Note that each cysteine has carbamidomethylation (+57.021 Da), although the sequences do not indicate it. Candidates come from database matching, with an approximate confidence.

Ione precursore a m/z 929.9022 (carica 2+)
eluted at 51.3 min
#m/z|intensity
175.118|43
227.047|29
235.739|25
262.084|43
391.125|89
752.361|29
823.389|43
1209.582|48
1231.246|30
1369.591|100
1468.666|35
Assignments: 175.118: y1 | 262.084: b2 | 391.125: b3 | 752.361: y6 | 823.389: y7 | 1209.582: y11 | 1369.591: y12 | 1468.666: y13
Likeliest peptide: TCEVCGETVAYADIDR - 0.90
Calculated mass: 1857.7873 Da
Bond coverage: 7 of 15
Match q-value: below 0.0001
Measured neutral mass: 1857.790 Da

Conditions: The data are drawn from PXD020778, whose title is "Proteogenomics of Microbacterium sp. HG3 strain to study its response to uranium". Species sampled: Microbacterium sp. Enzyme: trypsin. Acquisition was done on Q Exactive HF.